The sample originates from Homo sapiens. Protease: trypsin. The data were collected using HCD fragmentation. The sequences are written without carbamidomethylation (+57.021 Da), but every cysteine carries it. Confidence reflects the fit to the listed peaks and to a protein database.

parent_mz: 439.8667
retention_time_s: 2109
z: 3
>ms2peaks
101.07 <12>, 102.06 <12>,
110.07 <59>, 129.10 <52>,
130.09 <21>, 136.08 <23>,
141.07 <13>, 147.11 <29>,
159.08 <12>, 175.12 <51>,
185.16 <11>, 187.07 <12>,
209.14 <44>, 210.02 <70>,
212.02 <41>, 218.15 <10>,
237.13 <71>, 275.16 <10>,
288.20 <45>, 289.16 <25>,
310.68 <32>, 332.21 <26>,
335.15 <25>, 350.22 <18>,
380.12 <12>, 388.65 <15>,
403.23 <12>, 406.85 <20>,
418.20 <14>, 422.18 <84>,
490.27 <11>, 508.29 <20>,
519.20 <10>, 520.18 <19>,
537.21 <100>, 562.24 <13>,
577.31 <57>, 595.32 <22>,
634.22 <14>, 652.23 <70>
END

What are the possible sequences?
HVLTGSADN(deam)SCR [0.99]

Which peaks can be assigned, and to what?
[(537.21, "y4"), (422.18, "y3"), (237.13, "b2"), (652.23, "y5"), (110.07, "Imm-H"), (577.31, "b6-H2O"), (175.12, "y1"), (209.14, "a2"), (332.21, "b3-H2O"), (289.16, "b6-H2O^2"), (335.15, "y2"), (595.32, "b6"), (508.29, "b5"), (520.18, "y4-NH3"), (350.22, "b3"), (634.22, "y5-H2O"), (141.07, "int. TG-H2O"), (159.08, "int. TG"), (187.07, "int. AD"), (490.27, "b5-H2O"), (519.20, "y4-H2O")]

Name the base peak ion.
That's y4 at m/z 537.21, in other words the last 4 residues (NSCR), charge 1+.